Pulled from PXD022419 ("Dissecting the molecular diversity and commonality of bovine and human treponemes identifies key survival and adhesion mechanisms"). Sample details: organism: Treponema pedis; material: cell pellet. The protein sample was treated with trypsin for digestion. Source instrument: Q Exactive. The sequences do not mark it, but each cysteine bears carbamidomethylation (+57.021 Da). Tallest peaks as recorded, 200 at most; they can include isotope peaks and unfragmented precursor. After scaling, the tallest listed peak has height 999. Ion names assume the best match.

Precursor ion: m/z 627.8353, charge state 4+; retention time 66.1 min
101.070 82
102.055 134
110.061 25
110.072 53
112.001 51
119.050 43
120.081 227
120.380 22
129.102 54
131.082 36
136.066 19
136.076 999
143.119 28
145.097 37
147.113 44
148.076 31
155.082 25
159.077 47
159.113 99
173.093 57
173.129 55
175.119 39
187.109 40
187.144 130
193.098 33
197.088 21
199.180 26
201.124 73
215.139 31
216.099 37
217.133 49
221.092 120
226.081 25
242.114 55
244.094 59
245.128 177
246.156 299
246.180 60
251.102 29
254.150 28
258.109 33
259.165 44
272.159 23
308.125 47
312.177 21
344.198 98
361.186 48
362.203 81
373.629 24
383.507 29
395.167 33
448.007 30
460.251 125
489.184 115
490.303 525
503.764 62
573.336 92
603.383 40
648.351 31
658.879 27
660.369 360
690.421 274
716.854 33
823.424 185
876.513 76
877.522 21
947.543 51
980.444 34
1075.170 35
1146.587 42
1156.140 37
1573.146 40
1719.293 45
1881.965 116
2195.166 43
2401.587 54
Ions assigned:
136.076 imm Y
490.303 y4
690.421 y6
120.081 imm F
245.128 internal PF
102.055 imm E
221.092 b2
159.113 internal SV-CO
344.198 internal PFV
876.513 y8
201.124 internal IS
246.180 y2
244.094 internal NE
173.093 internal AT
173.129 internal IS-CO
129.102 y1-H2O
110.072 imm H
947.543 y9
217.133 internal PF-CO
308.125 b3
159.077 internal SA
147.113 y1
1146.587 b11
187.109 internal SV
603.383 y5
145.097 internal AT-CO
216.099 internal GSA
131.082 internal SA-CO
193.098 a2
254.150 internal SAL-H2O
155.082 internal AT-H2O
226.081 internal NE-H2O
272.159 internal SAL
877.522 y8 isotope
Call: YGSALISHGFLNEATASVSLPFVK, 0.90
PTMs: none; Chemical formula: C116H178N28O34; Calculated monoisotopic mass: 2507.3060 Da; Error: +2.4 ppm; Bond coverage: 10 of 23; Protein match: Major outer sheath protein (TPE_2758, S5ZXI9); Residues: 37-60; Stretches of unproven order: Y1-G2, A4-L11, N12-T15, S17-V18, P21-F22